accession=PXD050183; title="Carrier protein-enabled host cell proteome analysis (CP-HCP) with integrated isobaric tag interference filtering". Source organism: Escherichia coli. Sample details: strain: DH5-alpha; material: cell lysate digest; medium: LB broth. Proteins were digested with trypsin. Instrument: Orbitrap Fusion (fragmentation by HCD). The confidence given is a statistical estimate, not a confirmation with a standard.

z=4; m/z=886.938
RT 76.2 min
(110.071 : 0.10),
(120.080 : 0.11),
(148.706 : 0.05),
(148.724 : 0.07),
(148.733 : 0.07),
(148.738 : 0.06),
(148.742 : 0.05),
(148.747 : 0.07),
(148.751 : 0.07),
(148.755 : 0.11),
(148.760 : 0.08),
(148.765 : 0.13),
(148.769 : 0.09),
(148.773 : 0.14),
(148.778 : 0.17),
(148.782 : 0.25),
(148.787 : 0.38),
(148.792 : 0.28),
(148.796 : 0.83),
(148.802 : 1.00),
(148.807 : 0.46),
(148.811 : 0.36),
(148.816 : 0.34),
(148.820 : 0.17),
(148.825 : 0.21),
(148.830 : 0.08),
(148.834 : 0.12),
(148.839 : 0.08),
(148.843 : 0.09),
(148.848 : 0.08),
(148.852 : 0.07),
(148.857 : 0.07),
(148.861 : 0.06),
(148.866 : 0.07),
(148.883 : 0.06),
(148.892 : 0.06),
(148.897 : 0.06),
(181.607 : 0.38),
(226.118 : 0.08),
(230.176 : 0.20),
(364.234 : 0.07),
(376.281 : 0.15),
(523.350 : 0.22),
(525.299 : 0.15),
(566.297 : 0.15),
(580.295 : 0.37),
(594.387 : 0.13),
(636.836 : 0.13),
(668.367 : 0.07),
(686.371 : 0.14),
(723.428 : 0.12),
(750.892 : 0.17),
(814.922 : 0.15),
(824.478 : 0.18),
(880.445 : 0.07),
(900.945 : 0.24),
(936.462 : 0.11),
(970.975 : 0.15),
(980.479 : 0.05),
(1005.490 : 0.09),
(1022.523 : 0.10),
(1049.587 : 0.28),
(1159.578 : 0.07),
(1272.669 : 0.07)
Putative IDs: {"(tmt)-VVYMENGHIVEQGDASC(cam)FTEPQTEAFK(tmt)": "99%"}
Calculated monoisotopic mass: 3543.7056 Da
Explained intensity: 30%
Backbone bonds with an ion: 14 of 26
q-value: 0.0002
Observed mass: 3543.723 Da
Ions assigned:
(110.071 : 0.10) = imm. H,
(120.080 : 0.11) = imm. F,
(148.706 : 0.05) = none,
(148.724 : 0.07) = none,
(148.733 : 0.07) = none,
(148.738 : 0.06) = none,
(148.742 : 0.05) = none,
(148.747 : 0.07) = none,
(148.751 : 0.07) = none,
(148.755 : 0.11) = none,
(148.760 : 0.08) = none,
(148.765 : 0.13) = none,
(148.769 : 0.09) = none,
(148.773 : 0.14) = none,
(148.778 : 0.17) = none,
(148.782 : 0.25) = none,
(148.787 : 0.38) = none,
(148.792 : 0.28) = none,
(148.796 : 0.83) = none,
(148.802 : 1.00) = none,
(148.807 : 0.46) = none,
(148.811 : 0.36) = none,
(148.816 : 0.34) = none,
(148.820 : 0.17) = none,
(148.825 : 0.21) = none,
(148.830 : 0.08) = none,
(148.834 : 0.12) = none,
(148.839 : 0.08) = none,
(148.843 : 0.09) = none,
(148.848 : 0.08) = none,
(148.852 : 0.07) = none,
(148.857 : 0.07) = none,
(148.861 : 0.06) = none,
(148.866 : 0.07) = none,
(148.883 : 0.06) = none,
(148.892 : 0.06) = none,
(148.897 : 0.06) = none,
(181.607 : 0.38) = none,
(226.118 : 0.08) = none,
(230.176 : 0.20) = none,
(364.234 : 0.07) = none,
(376.281 : 0.15) = y1,
(523.350 : 0.22) = y2,
(525.299 : 0.15) = y7++,
(566.297 : 0.15) = none,
(580.295 : 0.37) = b8++,
(594.387 : 0.13) = y3,
(636.836 : 0.13) = b9++,
(668.367 : 0.07) = none,
(686.371 : 0.14) = b10++,
(723.428 : 0.12) = y4,
(750.892 : 0.17) = b11++,
(814.922 : 0.15) = b12++,
(824.478 : 0.18) = y5,
(880.445 : 0.07) = none,
(900.945 : 0.24) = b14++,
(936.462 : 0.11) = b15++,
(970.975 : 0.15) = b16-H2O++,
(980.479 : 0.05) = none,
(1005.490 : 0.09) = b7-NH3,
(1022.523 : 0.10) = b7,
(1049.587 : 0.28) = y7,
(1159.578 : 0.07) = b8,
(1272.669 : 0.07) = b9